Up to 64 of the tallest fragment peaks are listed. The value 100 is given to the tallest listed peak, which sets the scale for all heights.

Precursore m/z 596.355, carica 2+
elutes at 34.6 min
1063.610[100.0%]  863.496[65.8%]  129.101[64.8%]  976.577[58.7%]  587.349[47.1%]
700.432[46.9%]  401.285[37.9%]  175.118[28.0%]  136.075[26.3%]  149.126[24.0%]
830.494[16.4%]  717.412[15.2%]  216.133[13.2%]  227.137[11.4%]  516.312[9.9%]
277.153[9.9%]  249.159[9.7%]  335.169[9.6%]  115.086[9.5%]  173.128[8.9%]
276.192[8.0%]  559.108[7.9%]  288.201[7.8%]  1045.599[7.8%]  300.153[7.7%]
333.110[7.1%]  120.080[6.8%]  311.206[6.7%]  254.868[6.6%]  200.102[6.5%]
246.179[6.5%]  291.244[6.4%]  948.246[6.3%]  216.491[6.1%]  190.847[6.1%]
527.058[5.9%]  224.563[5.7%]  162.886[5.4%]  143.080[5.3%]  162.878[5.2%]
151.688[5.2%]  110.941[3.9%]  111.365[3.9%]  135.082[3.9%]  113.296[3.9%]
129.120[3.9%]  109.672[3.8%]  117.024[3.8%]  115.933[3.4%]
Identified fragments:
  136.075 imm(Y)
  175.118 y1
  216.133 b2
  249.159 int. LY-CO
  277.153 int. LY
  288.201 y2
  300.153 int. LAD
  311.206 b3-H2O
  401.285 y3
  516.312 y4
  587.349 y5
  700.432 y6
  863.496 y7
  976.577 y8
  1045.599 y9-H2O
  1063.610 y9
Interpretation: KSLYLADLLR (confidence 0.99)
Chemical formula: C55H94N14O15; Calculated monoisotopic mass: 1190.7023 Da; Explained intensity: 62%; Bonds covered: 9 of 9; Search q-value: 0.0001; Taxon: Flavobacterium johnsoniae; Measured neutral mass: 1190.695 Da

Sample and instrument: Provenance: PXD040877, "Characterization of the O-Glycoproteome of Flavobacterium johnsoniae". Species of origin: Flavobacterium johnsoniae UW101. Conditions of this sample: strain: UW101; material: soluble fraction; extract: SDS-PAGE gel bands, trypsin digest. The protease used was trypsin. Instrument: Orbitrap Fusion Lumos.